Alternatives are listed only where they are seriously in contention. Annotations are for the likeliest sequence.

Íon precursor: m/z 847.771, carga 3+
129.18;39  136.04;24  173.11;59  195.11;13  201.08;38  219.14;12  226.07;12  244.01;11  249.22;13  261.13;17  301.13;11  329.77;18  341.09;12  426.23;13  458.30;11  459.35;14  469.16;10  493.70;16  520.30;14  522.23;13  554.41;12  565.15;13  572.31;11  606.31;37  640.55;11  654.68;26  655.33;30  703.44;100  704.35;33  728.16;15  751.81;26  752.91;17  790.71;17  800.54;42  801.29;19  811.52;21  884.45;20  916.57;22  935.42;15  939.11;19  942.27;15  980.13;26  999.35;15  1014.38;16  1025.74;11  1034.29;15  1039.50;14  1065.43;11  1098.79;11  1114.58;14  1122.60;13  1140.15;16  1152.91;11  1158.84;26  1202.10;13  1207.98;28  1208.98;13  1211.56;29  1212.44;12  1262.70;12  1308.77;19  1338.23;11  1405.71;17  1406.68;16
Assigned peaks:
1114.58: y11
1211.56: y12 +P
606.31: y12 2+
654.68: y13 2+ +P
1405.71: y14 +P
703.44: y14 2+
751.81: y15 2+ +P
800.54: y16 2+ +P
201.08: b2 +SL
572.31: b5 +EEI
1039.50: b10
173.11: a2
1212.44: y12 isotope
1406.68: y14 isotope
Possible identities:
- SLEEILSGIPPPPPPAMTNEAGAPR (confidence 0.90)
Modifications: none; Theoretical neutral mass: 2540.2945 Da; Bond coverage: 8 of 24; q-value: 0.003; Precursor neutral mass: 2540.291 Da; Residues the ladder does not order: S1-L2, E3-I5, L6-I9, P15-R25

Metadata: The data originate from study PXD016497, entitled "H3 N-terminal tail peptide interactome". Source organism: Xenopus laevis. Cleaved with trypsin. Which instrument and fragmentation? Orbitrap Fusion and HCD. Fragment masses are of low resolution, good to about 0.5 m/z.